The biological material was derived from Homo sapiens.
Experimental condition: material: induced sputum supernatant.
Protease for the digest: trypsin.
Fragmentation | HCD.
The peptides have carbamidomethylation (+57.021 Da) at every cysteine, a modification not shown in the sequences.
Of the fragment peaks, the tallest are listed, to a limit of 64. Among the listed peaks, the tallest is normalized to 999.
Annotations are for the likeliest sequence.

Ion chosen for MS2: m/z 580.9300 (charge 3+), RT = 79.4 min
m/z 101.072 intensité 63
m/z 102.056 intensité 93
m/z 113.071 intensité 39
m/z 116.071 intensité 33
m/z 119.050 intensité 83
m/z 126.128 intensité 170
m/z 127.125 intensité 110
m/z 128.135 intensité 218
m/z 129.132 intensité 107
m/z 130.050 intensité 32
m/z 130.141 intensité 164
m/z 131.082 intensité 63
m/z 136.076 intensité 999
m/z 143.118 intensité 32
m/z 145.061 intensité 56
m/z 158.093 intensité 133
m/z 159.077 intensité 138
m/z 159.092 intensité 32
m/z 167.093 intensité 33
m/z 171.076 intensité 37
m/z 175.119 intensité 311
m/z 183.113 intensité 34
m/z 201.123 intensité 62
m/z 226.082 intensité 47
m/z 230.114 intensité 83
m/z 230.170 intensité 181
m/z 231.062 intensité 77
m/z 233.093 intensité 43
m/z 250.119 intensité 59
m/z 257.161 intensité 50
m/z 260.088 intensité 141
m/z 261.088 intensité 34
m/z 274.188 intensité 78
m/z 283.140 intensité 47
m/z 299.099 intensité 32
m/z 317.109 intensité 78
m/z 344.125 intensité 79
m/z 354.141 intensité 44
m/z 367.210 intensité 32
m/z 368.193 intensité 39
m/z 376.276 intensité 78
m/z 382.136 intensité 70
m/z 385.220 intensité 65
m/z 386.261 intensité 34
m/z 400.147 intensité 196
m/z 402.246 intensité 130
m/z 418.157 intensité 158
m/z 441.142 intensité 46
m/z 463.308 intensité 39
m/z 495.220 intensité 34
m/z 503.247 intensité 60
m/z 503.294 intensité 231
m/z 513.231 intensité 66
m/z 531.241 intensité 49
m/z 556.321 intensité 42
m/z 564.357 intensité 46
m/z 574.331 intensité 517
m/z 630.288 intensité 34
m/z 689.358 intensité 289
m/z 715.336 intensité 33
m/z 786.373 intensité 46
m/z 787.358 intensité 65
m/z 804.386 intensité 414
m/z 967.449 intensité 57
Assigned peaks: imm(Q) (101.072), imm(E) (102.056), a2 (131.082), imm(Y) (136.076), internal-GS (145.061), y1-NH3 (158.093), b2 (159.077), y1 (175.119), internal-TQ (230.114), internal-N(+0.98)D (231.062), y2-NH3 (257.161), internal-SGD (260.088), y2 (274.188), internal-GSGD (317.109), y3-NH3 (385.220), b5-H2O (400.147), y3 (402.246), b5 (418.157), a6 (503.247), y4 (503.294), b6-H2O (513.231), b6 (531.241), y5-H2O (556.321), y5 (574.331), y6 (689.358), y7-H2O (786.373), y7-NH3 (787.358), y7 (804.386), y8 (967.449)
Rank 1: TGSGDIENYN(+0.98)DATQVR, probability 99%
PTMs: deamidation on N10
Elemental formula: C70H109N21O31
Calculated mass: 1739.7598 Da
Precursor error: +4.8 ppm
Bonds covered: 11 of 15